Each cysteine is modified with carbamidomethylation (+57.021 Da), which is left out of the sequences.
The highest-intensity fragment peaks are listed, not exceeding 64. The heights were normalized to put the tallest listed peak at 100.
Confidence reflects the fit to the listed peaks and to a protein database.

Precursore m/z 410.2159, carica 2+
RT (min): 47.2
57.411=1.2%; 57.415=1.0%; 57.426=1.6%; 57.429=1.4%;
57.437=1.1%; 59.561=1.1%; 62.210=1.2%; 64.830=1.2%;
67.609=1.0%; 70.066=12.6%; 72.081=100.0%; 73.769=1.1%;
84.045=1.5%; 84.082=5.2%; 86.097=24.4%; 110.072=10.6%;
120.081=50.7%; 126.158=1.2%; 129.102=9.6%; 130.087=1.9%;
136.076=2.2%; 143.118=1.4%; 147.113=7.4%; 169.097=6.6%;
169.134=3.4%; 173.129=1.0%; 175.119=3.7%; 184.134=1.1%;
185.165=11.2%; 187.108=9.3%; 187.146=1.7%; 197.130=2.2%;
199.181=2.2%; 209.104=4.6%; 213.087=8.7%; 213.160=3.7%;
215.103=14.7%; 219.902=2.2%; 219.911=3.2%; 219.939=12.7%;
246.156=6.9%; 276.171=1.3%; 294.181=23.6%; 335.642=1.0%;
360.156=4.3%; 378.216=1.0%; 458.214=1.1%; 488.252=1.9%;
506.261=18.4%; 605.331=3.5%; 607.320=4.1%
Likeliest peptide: VDVPDFK, probability 95%
Elemental formula: C38H58N8O12
Precursor mass error: -0.2 ppm
Share of listed intensity explained: 70%
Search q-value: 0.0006
Precursor neutral mass: 818.417 Da
Residues whose order the peaks leave open: V1-D2, P4-D5
Peak annotations:
70.066,imm. P
72.081,imm. V
84.082,imm. K-NH3
120.081,imm. F
129.102,y1-H2O
130.087,y1-NH3
147.113,y1
169.134,int(VP-CO)
187.108,a2
197.130,int(VP)
213.087,int(PD)
215.103,b2
276.171,y2-H2O
294.181,y2
360.156,int(PDF)
488.252,y4-H2O
506.261,y4
605.331,y5

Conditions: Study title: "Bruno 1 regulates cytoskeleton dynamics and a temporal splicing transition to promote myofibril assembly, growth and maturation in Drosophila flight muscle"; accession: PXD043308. Biological source: Drosophila melanogaster. The protease here was trypsin. Note that the data were acquired on Q Exactive HF with HCD fragmentation.